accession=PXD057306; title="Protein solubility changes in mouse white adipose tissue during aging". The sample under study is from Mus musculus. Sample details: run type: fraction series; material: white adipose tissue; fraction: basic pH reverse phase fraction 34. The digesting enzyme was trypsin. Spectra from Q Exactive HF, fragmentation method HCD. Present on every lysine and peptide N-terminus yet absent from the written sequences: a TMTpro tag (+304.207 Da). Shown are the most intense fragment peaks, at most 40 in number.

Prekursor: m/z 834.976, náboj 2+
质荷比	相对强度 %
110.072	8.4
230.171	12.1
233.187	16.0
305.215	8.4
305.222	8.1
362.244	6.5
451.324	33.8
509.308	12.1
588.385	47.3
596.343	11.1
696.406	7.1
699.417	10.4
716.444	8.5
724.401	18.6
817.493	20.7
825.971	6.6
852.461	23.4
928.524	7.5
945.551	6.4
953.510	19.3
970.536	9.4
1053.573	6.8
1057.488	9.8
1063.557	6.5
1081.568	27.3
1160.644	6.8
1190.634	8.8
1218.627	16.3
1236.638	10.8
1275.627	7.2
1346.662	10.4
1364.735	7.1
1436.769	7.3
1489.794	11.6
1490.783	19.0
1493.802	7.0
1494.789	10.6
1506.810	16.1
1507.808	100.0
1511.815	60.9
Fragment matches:
- 110.072: immonium H
- 305.215: whole tag
- 451.324: y1
- 509.308: b2
- 588.385: y2
- 596.343: b3
- 696.406: a4
- 699.417: y3-17
- 716.444: y3
- 724.401: b4
- 817.493: y4
- 825.971: parent-18(2+)
- 852.461: b5
- 928.524: y5-17
- 945.551: y5
- 953.510: b6
- 1053.573: a7
- 1063.557: b7-18
- 1081.568: b7
- 1160.644: y7
- 1190.634: a8
- 1218.627: b8
Plausible peptides: {"GFSQQTQHK": "99%"}
PTMs: only the fixed ones
Theoretical neutral mass: 1667.9240 Da
Matched intensity: 49%
Backbone bonds with an ion: 7 of 8
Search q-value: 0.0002
Observed mass: 1667.937 Da
Order not fixed by the main ion series: G1-F2